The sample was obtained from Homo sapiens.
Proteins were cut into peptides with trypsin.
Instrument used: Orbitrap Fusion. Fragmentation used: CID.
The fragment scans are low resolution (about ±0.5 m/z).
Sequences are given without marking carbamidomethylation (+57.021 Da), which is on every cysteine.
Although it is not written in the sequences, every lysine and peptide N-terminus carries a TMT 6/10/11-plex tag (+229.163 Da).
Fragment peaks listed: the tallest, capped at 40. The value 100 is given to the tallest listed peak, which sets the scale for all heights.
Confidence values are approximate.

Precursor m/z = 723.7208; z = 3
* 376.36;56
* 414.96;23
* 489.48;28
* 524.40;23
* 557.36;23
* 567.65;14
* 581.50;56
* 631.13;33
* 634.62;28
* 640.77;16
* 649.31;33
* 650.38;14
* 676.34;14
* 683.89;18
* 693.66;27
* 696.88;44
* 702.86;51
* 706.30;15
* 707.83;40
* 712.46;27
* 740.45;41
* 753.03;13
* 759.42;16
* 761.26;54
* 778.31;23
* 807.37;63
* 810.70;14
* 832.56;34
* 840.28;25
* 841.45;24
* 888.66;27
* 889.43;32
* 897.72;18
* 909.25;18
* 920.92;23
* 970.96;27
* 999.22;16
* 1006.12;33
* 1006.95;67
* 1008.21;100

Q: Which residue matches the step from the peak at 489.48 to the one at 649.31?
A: The spacing comes out at 159.83. That corresponds to cysteine (C) with carbamidomethylation, residue mass 160.03.

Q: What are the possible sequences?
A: VIDRDGFEVMECIK
Certainty: high, 99%

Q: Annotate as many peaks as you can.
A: 807.37 = y11 2+, 581.50 = b8 2+, 376.36 = y1, 761.26 = b11 2+, 649.31 = y3, 631.13 = b9 2+, 489.48 = y2, 888.66 = b13-H2O 2+, 920.92 = y13 2+, 557.36 = b3, 778.31 = y4, 414.96 = b5 2+, 897.72 = b13 2+, 909.25 = y5, 650.38 = y3 isotope

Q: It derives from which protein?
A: WD repeat-containing protein 70 (WDR70, Q9NW82), residues 255 to 268.

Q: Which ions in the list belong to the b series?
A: b3, b5, b8, b9, b11 and b13.